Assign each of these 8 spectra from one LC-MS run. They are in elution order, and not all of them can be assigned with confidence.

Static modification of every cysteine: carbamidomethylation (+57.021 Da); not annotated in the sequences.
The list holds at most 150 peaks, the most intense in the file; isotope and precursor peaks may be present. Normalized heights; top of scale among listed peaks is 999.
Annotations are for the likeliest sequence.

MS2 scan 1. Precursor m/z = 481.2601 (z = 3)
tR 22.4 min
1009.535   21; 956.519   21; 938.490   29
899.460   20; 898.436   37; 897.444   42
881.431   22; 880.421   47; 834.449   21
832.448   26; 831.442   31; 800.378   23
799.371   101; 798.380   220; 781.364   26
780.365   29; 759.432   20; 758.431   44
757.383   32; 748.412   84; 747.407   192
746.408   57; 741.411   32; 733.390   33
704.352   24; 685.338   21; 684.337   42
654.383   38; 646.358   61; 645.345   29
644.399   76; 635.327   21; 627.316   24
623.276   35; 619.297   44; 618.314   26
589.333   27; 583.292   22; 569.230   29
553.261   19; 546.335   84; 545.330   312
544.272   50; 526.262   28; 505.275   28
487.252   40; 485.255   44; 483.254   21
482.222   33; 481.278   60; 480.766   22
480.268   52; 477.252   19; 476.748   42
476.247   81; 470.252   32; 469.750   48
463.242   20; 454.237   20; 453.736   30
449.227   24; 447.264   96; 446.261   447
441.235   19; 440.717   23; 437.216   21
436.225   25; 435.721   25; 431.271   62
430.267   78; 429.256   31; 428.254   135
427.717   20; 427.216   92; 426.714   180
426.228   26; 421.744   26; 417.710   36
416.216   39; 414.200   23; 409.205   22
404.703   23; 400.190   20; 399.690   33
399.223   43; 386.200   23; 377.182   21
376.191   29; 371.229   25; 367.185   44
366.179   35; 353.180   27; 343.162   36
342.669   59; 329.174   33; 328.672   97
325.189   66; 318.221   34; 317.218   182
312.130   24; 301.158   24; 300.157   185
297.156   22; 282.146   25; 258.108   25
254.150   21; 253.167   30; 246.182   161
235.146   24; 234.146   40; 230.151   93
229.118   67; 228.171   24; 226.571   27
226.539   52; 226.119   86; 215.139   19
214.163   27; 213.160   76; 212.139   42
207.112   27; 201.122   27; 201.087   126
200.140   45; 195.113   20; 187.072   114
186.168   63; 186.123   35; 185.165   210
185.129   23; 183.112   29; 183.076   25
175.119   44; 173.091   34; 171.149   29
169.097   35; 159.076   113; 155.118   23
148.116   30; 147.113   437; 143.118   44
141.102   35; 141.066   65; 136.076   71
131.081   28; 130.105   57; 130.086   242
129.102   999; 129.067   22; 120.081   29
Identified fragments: y1-H2O+ 129.102, y4+ 446.261, y1+ 147.113, y5+ 545.330, y1-NH3+ 130.086, b9+ 798.380, int VEA 300.157, y3+ 317.218, y2+ 246.182, y4-H2O+ 428.254, y4+ iso1 447.264, b2+ 230.151, y5+ iso1 546.335, y6+ 644.399, b8++ 342.669, y1-H2O+ iso1 130.105, b6+ 544.272, y10-NH3++ 469.750, b10-NH3+ 880.421, y7+ 758.431, y8-H2O++ 399.223, b10+ 897.444, b2-H2O+ 212.139, b8+ 684.337, b5+ 487.252, b4+ 416.216, y3+ iso1 318.221, b9++ 399.690, y7-NH3+ 741.411, y10-NH3++ iso1 470.252, y4-H2O+ iso1 429.256, y1+ iso1 148.116, y10-NH3+ 938.490, b9-H2O+ 780.365, b6-H2O+ 526.262, y11-NH3++ 505.275, b9-H2O+ iso1 781.364, int VEA-H2O 282.146, int GEA 258.108, b10++ 449.227, int GT(-h2o)GN 312.130, y2-H2O+ 228.171, b7+ 627.316, int VEA iso1 301.158, b10-NH3++ 440.717, b10-NH3+ iso1 881.431, y11-NH3+ 1009.535, b8+ iso1 685.338, b9++ iso1 400.190, y7+ iso1 759.432, y9-NH3++ 441.235
Best candidate: TKGEAGT(-h2o)GNVVEAVK (probable, 85%)
Backbone bonds with an ion: 12 of 14 | Protein match: Pyridoxal 5'-phosphate synthase subunit PdxS (pdxS, H9UEX8) | Precursor neutral mass: 1440.758 Da

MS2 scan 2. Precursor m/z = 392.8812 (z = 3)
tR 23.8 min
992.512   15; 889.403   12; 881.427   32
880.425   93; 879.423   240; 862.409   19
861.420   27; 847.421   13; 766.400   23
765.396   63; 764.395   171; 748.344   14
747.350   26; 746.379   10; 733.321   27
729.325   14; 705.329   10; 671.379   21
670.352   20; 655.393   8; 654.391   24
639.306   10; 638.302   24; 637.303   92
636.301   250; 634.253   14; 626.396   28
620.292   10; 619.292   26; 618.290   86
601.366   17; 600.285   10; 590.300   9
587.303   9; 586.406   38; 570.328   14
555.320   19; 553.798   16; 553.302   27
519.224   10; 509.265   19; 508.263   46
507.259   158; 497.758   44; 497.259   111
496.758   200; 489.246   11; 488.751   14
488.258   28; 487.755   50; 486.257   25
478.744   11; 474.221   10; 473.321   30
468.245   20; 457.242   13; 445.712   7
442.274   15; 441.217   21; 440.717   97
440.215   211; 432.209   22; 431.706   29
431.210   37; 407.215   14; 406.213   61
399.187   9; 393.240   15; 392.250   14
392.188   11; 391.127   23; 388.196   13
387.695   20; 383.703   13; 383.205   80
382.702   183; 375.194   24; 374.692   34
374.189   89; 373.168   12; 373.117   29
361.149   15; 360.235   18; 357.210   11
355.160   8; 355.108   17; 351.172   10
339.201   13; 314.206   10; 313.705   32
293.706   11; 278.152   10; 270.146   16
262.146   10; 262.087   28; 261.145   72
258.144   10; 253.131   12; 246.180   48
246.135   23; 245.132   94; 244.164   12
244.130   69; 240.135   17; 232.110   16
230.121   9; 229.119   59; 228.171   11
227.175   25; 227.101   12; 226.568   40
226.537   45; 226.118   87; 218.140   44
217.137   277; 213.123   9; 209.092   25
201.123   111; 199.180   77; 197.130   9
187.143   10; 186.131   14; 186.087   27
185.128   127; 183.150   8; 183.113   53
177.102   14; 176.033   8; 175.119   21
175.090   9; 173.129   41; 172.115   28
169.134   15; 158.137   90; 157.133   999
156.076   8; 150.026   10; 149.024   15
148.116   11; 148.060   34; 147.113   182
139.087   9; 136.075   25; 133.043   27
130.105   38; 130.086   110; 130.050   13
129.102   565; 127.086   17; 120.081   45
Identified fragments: a2+ 157.133, y1-H2O+ 129.102, y5+ 636.301, y7+ 879.423, y7++ 440.215, y8++ 496.758, y6++ 382.702, y1+ 147.113, y6+ 764.395, y4+ 507.259, b2+ 185.128, int LD-CO 201.123, y8++ iso1 497.259, y1-NH3+ 130.086, y7++ iso1 440.717, y7+ iso1 880.425, y5+ iso1 637.303, a2+ iso1 158.137, y6-NH3++ 374.189, y5-H2O+ 618.290, y6++ iso1 383.205, int IL-CO 199.180, int DK 244.130, y6+ iso1 765.396, y3+ 406.213, int LD 229.119, y8-H2O++ 487.755, y2+ 246.180, y4+ iso1 508.263, y8++ iso2 497.758, y1-H2O+ iso1 130.105, y7-H2O++ 431.210, y6-NH3++ iso1 374.692, y7+ iso2 881.427, int ETC-H2O 373.117, int TC 262.087, y8-H2O++ iso1 488.258, y7-H2O+ 861.420, y9++ 553.302, immonium C(cam) 133.043, y5-H2O+ iso1 619.292, int IL 227.175, int LDKE 486.257, y6-NH3++ iso2 375.194, y5+ iso2 638.302, y6+ iso2 766.400, int ETC 391.127, y7++ iso2 441.217, y4+ iso2 509.265, int KE-H2O 240.135, y8+ 992.512, y3+ iso1 407.215, b2+ iso1 186.131, y6++ iso2 383.703, int DKE 373.168, y4-H2O+ 489.246, y1+ iso1 148.116, y2-H2O+ 228.171, int KE 258.144, int DKET 474.221, y5-H2O+ iso2 620.292, y6-H2O+ 746.379, int KETC 519.224, y5+ iso3 639.306, int LD iso1 230.121, int DKE-H2O 355.160
Best candidate: AILDKETCVK (secure, 99%)
Backbone bonds with an ion: 9 of 9 | Precursor neutral mass: 1175.622 Da

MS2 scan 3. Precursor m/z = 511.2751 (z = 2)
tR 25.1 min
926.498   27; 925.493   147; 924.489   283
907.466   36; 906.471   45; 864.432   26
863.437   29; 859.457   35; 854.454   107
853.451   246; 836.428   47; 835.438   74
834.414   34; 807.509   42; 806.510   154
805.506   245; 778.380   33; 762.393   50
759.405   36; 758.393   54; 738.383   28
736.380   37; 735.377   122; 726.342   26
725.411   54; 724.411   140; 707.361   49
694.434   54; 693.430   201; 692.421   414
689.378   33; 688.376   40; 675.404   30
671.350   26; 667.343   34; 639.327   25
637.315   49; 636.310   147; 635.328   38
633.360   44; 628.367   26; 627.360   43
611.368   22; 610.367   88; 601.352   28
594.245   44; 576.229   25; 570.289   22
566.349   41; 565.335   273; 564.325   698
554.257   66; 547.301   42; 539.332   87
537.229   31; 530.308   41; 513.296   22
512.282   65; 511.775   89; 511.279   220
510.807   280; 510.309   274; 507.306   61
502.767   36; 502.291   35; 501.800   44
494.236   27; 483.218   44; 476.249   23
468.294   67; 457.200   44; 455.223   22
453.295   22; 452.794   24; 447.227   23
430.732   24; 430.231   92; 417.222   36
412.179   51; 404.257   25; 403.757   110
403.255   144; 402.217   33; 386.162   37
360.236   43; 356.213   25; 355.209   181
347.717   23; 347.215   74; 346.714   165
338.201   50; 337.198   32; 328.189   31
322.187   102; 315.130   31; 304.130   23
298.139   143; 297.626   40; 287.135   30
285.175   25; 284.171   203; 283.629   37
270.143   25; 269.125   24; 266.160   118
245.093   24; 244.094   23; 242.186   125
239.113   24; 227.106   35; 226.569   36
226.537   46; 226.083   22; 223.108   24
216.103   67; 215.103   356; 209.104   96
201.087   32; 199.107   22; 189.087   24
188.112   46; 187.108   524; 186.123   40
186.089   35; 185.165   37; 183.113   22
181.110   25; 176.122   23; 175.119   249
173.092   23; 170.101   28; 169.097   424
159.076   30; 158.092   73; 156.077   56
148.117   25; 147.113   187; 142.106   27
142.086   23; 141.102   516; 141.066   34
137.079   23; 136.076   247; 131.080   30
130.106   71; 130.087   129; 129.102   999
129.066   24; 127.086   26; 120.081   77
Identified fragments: y1-H2O+ 129.102, a2+ 141.102, b2+ 169.097, y9+ 924.489, y8+ 853.451, y2+ 284.171, y1+ 147.113, y3+ 355.209, y9+ iso1 925.493, b3+ 298.139, y7+ 724.411, y1-NH3+ 130.087, y2-H2O+ 266.160, y8+ iso1 854.454, int IAH 322.187, y6+ 610.367, y5+ 539.332, y8-H2O+ 835.438, y1-H2O+ iso1 130.106, y4+ 468.294, b6+ 554.257, y7+ iso1 725.411, b4+ 412.179, y8-NH3+ 836.428, y9-H2O+ 906.471, b5+ 483.218, b7+ 667.343, y3-H2O+ 337.198, b6-NH3+ 537.229, int AEN 315.130, b2+ iso1 170.101, b8+ 738.383, y9+ iso2 926.498, a2+ iso1 142.106, y2+ iso1 285.175, y3+ iso1 356.213, a3+ 270.143, y1+ iso1 148.117, y6+ iso1 611.368, a5+ 455.223
Best candidate: PAENAAIAHK (secure, 99%)
Backbone bonds with an ion: 9 of 9 | Protein match: Leucine--tRNA ligase (leuS, H9U9L7) | Precursor neutral mass: 1020.536 Da

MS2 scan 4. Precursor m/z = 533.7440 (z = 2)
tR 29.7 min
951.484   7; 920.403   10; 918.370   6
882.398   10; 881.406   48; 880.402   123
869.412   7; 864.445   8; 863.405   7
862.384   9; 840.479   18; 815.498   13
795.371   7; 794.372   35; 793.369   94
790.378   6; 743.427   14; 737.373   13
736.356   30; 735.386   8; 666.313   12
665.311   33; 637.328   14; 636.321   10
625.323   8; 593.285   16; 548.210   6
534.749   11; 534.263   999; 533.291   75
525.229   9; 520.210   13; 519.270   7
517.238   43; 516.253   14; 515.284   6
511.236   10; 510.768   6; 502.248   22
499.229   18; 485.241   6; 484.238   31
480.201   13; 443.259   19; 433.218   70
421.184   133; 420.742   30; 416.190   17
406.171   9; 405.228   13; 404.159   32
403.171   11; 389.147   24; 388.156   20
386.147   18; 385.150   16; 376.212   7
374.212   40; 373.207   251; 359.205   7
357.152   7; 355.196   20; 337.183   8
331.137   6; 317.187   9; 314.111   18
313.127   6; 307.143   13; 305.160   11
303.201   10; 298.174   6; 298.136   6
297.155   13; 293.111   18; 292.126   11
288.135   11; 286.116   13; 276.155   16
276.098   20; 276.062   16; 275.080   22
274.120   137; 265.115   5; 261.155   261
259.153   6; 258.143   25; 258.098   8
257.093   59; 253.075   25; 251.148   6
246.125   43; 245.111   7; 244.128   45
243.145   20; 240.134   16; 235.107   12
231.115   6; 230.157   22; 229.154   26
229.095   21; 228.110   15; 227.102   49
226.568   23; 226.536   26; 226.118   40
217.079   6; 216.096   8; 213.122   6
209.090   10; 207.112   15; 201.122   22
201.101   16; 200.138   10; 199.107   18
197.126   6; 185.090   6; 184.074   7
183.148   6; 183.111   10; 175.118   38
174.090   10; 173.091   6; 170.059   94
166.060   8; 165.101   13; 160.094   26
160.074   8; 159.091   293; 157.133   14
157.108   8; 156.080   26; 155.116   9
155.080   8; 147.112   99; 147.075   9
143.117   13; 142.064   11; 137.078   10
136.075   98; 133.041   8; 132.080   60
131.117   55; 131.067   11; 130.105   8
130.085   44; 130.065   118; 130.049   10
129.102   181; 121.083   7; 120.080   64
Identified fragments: immonium W 159.091, y3+ 373.207, y1-H2O+ 129.102, b2+ 274.120, y8+ 880.402, y1+ 147.112, immonium Y 136.075, y7+ 793.369, y8+ iso1 881.406, y1-NH3+ 130.085, a2+ 246.125, y3+ iso1 374.212, y7+ iso1 794.372, y5+ 665.311, y4-H2O+ 484.238, immonium W iso1 160.094, y2-H2O+ 258.143, y4+ 502.248, y3-H2O+ 355.196, y2+ 276.155, y5+ iso1 666.313, int GAY 292.126, immonium Y iso1 137.078, parent-NH3++ 525.229, y8-H2O+ 862.384, int SGA 216.096, y7+ iso2 795.371, y4-H2O+ iso1 485.241, b3-H2O+ 313.127, b3+ 331.137
Best candidate: WSGAYEPEK (secure, 99%)
Backbone bonds with an ion: 8 of 8 | Protein match: ABC-type dipeptide transport system, periplasmic component (Ferpe_1462, H9UDD8) | Precursor neutral mass: 1065.473 Da

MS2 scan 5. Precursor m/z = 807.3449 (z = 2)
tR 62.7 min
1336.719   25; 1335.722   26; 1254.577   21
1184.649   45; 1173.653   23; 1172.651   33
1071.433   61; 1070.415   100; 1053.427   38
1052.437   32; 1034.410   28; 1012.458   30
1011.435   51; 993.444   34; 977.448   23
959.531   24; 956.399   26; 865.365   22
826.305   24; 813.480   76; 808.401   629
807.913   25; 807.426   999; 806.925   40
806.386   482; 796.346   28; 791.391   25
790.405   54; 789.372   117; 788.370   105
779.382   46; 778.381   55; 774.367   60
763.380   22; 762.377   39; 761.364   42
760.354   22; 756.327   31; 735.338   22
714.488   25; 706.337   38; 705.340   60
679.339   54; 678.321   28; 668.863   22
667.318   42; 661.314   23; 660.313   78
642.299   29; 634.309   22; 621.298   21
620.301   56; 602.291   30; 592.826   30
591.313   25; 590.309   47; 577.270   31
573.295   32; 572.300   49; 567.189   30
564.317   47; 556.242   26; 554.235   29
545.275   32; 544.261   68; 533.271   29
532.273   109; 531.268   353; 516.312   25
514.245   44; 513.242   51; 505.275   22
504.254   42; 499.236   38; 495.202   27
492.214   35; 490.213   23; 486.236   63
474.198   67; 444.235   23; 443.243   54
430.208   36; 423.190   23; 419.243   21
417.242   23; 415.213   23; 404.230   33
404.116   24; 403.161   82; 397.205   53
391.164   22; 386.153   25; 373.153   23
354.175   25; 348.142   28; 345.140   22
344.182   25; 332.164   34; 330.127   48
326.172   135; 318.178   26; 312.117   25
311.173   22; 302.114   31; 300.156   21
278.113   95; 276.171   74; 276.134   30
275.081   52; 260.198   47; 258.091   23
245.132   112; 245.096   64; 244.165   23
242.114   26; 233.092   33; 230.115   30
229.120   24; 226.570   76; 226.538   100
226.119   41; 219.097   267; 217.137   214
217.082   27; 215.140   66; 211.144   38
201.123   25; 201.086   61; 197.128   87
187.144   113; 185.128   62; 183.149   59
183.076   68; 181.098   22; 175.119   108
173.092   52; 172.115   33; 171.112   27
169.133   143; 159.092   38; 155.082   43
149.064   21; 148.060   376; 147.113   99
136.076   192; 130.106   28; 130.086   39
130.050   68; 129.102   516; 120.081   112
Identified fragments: y1+ 148.060, y2+ 219.097, a2+ 217.137, immonium Y 136.076, int PVE 326.172, b2+ 245.132, b9+ 1070.415, y5+ 544.261, y1-H2O+ 130.050, b5-H2O+ 486.236, y2-H2O+ 201.086, int PVEA 397.205, y3-H2O+ 330.127, b6+ 667.318, b5+ 504.254, b3+ 332.164, b9-H2O+ 1052.437, int YECN 567.189, y3+ 348.142, b7+ 796.346, b8+ 956.399, int STAY 423.190, int NPV 311.173, int VEA 300.156, y1+ iso1 149.064
Best candidate: MISTAYECNPVEAE (secure, 99%)
Backbone bonds with an ion: 10 of 13 | Protein match: Response regulator with CheY-like receiver, AAA-type ATPase, and DNA-binding domains (Ferpe_1955, H9UER1) | Precursor neutral mass: 1612.675 Da

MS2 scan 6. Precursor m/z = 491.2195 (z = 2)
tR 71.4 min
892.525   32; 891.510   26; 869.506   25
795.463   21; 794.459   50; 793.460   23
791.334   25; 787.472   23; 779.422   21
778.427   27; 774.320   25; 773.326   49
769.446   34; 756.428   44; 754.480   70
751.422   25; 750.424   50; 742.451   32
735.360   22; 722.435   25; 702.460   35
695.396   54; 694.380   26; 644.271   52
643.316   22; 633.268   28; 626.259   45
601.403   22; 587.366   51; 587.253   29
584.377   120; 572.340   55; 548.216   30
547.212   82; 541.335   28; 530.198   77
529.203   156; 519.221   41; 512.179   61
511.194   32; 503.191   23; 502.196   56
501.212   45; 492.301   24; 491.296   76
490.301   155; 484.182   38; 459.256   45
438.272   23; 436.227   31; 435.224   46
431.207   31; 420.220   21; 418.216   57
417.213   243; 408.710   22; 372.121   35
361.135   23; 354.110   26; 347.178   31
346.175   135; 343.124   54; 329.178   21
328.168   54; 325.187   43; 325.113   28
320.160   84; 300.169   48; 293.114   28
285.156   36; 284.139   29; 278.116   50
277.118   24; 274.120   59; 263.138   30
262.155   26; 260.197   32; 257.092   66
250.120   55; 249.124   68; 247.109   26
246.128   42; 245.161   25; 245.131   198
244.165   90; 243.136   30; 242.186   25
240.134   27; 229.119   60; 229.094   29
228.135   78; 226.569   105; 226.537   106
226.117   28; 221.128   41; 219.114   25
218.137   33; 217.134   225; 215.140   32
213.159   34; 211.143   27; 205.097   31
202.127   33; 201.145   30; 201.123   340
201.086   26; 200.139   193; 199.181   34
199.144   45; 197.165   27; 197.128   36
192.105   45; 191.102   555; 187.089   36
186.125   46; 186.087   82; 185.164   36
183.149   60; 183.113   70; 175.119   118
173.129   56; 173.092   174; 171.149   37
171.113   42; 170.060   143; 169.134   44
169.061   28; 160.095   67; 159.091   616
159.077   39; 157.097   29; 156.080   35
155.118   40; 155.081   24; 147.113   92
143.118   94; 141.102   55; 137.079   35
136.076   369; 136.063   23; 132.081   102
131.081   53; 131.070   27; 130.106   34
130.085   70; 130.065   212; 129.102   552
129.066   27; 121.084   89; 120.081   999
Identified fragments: immonium F 120.081, immonium W 159.091, y2+ 191.102, y4-H2O+ 417.213, y2-H2O+ 173.092, b5-H2O+ 529.203, int TPF 346.175, immonium F iso1 121.084, y3-H2O+ 320.160, b5+ 547.212, immonium W iso1 160.095, b2+ 274.120, y4-H2O+ iso1 418.216, int TPF-H2O 328.168, b6+ 644.271, b7-H2O+ 773.326, y4+ 435.224, y2+ iso1 192.105, b6-H2O+ 626.259, a2+ 246.128, a5+ 519.221, int TPF iso1 347.178, b5+ iso1 548.216, b7+ 791.334, int SDGT 361.135
Best candidate: WSDGTPFTA (probable, 95%)
Backbone bonds with an ion: 4 of 8 | Protein match: ABC-type dipeptide transport system, periplasmic component (Ferpe_1837, H9UEE5) | Precursor neutral mass: 980.424 Da

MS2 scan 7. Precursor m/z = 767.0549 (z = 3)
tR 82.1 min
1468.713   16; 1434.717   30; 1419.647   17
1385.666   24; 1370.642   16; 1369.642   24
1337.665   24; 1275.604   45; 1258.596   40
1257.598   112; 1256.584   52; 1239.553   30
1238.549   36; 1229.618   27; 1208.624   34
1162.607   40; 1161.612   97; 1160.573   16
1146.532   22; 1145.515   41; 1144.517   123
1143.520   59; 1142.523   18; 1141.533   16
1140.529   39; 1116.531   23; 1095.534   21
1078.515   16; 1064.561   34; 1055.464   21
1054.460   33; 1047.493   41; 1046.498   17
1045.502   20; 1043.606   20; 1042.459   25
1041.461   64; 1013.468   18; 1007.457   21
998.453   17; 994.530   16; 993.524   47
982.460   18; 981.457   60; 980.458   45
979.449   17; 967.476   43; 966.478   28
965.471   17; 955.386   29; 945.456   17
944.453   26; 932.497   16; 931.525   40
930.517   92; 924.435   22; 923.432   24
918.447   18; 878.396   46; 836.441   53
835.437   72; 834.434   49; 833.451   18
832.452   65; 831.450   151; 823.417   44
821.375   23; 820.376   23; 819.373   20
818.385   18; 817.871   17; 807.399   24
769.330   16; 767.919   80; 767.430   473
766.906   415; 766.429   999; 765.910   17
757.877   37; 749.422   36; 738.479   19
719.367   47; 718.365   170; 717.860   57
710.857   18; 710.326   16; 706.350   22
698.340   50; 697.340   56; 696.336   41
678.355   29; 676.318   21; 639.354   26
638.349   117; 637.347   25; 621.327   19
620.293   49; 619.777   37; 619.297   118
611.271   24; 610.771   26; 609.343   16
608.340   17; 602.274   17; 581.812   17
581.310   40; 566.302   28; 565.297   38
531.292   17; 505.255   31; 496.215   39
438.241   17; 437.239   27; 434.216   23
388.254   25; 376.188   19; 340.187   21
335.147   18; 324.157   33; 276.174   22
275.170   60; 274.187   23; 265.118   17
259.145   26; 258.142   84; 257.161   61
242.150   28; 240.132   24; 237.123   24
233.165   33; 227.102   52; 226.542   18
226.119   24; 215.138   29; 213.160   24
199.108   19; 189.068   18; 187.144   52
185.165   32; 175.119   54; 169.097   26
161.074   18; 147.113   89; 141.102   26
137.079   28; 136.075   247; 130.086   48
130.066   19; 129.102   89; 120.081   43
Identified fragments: y6+ 718.365, y7+ 831.450, y5+ 619.297, y8+ 930.517, y7+ iso1 832.452, y1+ 175.119, y6+ iso1 719.367, y8+ iso1 931.525, b13-H2O++ 619.777, b13-H2O+ 1238.549, b11+ 1054.460, y4+ 505.255, b13-H2O+ iso1 1239.553, b10+ 955.386, b14+ 1369.642, y3+ 434.216, b14-H2O++ 676.318, b11+ iso1 1055.464, y9+ 1043.606, a2+ 161.074, b2+ 189.068, y2+ 335.147, y7+ iso2 833.451, y5-NH3+ 602.274, b15+ 1468.713, b8+ 769.330, b14+ iso1 1370.642
Best candidate: GMESGGHIGEVTTLVLVNAVCR (secure, 99%)
Backbone bonds with an ion: 13 of 21 | Protein match: Enoyl-(Acyl-carrier-protein) reductase II (Ferpe_0889, H9UBV8) | Precursor neutral mass: 2298.143 Da

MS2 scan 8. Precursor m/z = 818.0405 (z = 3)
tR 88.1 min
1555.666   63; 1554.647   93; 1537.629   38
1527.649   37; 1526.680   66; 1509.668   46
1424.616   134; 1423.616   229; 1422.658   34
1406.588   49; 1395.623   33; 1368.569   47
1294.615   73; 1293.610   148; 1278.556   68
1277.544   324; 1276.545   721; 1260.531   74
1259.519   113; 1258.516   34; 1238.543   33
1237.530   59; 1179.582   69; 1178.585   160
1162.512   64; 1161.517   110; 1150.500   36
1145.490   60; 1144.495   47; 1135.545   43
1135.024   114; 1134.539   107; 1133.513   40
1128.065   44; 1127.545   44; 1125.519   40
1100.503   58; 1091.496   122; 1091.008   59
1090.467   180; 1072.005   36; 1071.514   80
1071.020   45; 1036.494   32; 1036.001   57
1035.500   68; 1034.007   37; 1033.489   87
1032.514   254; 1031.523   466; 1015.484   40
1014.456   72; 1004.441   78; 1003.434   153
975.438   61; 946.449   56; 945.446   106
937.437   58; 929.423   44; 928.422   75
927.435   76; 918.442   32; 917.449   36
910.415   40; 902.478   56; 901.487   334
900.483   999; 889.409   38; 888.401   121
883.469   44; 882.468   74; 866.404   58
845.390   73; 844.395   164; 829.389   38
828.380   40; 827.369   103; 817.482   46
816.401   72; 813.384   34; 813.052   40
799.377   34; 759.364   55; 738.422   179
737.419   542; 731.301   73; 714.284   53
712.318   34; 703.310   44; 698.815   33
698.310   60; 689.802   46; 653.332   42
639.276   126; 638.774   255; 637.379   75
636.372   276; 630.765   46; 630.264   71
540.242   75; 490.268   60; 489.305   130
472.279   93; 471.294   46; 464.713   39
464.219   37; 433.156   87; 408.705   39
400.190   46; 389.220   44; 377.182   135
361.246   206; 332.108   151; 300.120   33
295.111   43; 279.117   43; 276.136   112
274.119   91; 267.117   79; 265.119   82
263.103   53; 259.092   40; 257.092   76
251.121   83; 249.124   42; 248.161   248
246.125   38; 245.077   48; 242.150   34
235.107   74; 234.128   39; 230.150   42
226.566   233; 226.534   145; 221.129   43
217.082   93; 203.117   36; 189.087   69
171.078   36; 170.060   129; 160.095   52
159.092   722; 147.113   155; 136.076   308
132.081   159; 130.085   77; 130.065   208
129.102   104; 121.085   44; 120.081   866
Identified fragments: no assignments
Best candidate: unassigned
Precursor neutral mass: 2451.100 Da

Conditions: Sample from Fervidobacterium pennivorans DSM 9078. The sample: strain: DSM 9078; genome: CP003260. The digest was prepared with trypsin. Data were collected on Orbitrap Exploris 480.